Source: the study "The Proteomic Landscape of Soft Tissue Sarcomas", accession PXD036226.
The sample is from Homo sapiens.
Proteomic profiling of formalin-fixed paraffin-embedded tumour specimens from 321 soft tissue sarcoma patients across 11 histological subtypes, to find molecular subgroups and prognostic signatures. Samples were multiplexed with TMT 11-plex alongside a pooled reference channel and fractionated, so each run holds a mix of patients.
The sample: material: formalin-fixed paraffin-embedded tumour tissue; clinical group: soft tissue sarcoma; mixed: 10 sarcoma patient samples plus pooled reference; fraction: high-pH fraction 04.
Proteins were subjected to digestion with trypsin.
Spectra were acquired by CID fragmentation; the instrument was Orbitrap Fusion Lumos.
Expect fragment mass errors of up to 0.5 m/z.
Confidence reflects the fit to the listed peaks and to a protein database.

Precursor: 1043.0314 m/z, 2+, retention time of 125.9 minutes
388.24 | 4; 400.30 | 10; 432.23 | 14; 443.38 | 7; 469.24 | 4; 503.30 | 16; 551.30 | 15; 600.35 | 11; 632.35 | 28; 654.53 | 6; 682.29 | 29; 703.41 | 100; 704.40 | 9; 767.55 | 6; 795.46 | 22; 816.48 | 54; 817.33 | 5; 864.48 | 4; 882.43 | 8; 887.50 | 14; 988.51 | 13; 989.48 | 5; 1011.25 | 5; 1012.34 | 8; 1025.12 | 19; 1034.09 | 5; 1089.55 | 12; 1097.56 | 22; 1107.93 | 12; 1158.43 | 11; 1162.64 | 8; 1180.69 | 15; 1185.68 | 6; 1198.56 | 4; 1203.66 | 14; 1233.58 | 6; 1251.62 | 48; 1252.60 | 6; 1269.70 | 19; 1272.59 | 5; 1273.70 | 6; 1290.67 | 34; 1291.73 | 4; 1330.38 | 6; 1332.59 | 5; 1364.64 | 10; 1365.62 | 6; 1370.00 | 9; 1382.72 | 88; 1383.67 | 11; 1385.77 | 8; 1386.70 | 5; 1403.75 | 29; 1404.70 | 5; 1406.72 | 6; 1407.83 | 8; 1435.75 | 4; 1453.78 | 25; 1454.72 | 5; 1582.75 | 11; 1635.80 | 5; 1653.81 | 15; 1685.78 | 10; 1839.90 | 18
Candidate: [+229.1629]-AVC[+47.9847]MLSNTTAIAEAWAR, 0.90
Error: +11.9 ppm
Intensity explained: 84%
Cleavages seen: 14 of 16
Measured neutral mass: 2084.048 Da
Order not shown by the fragments: A1-V2, A16-R17
Fragment matches: b2 400.30 | y3 432.23 | y4 503.30 | b3 551.30 | y5 632.35 | b4 682.29 | y6 703.41 | y6 13C 704.40 | a5 767.55 | b5 795.46 | y7 816.48 | y7 13C 817.33 | b6-18 864.48 | b6 882.43 | y8 887.50 | y9 988.51 | y9 13C 989.48 | precursor-18^2 1034.09 | y10 1089.55 | b8 1097.56 | b9-18 1180.69 | y11-18 1185.68 | b9 1198.56 | y11 1203.66 | b10-18 1251.62 | b10 1269.70 | y12-18 1272.59 | y12-17 1273.70 | y12 1290.67 | y12 13C 1291.73 | b11-18 1364.64 | b11 1382.72 | b11 13C 1383.67 | y13-18 1385.77 | y13 1403.75 | y13 13C 1404.70 | b12-18 1435.75 | b12 1453.78 | b12 13C 1454.72 | b13 1582.75 | b14-18 1635.80 | b14 1653.81 | y15 1685.78 | b15 1839.90